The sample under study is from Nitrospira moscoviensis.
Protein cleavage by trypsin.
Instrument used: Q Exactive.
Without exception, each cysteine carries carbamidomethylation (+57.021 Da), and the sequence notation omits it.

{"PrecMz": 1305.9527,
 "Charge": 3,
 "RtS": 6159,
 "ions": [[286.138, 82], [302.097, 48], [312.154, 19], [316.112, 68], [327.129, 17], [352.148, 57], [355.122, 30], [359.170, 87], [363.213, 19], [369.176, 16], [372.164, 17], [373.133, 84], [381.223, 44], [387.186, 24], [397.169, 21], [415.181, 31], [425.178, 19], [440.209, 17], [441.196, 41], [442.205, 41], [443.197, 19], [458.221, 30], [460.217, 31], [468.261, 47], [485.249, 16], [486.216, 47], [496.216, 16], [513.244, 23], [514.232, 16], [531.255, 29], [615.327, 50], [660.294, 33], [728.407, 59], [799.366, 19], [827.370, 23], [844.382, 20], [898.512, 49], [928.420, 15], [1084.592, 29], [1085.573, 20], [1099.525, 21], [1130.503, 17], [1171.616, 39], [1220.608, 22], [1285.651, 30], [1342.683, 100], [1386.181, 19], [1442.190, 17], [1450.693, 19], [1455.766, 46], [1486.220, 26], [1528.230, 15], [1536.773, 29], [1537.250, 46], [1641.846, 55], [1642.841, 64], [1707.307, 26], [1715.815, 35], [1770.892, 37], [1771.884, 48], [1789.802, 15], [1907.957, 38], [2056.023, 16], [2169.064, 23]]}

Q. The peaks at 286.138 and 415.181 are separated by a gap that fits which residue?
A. The spacing of 129.043 matches glutamate (E), whose residue mass is 129.043.

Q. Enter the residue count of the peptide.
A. The peptide is 35 residues long.

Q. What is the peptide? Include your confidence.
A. LGDEAPNFTAETTEGTINFHEWLGNSWGILFSHPK
Reliability: 0.99

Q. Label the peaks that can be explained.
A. y3 at 381.223, y4 at 468.261, y5 at 615.327, y6 at 728.407, y8 at 898.512, y9 at 1084.592, y10 at 1171.616, y11 at 1285.651, y12 at 1342.683, y13 at 1455.766, y14 at 1641.846, y15 at 1770.892, y16 at 1907.957, y18 at 2169.064, y21^2 at 1220.608, y24^2 at 1386.181, y25^2 at 1450.693, y26^2 at 1486.220, y30^2 at 1715.815, b3 at 286.138, b4 at 415.181, b5 at 486.216, b8 at 844.382, y3-H2O at 363.213, y25-NH3^2 at 1442.190, y27-NH3^2 at 1528.230, y30-NH3^2 at 1707.307, b4-H2O at 397.169, a4 at 387.186, a5 at 458.221, internal GDE at 302.097, internal DEA at 316.112, internal PNF at 359.170, internal FSH at 372.164, internal GDEA at 373.133, internal PNFT at 460.217, internal LFSH at 485.249, internal PNFTA at 531.255, internal PNFTAE at 660.294, y14+i at 1642.841, y15+i at 1771.884

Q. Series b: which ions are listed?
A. b3, b4, b5 and b8.

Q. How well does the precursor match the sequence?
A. -4.5 ppm, based on a calculated m/z of 1305.9586.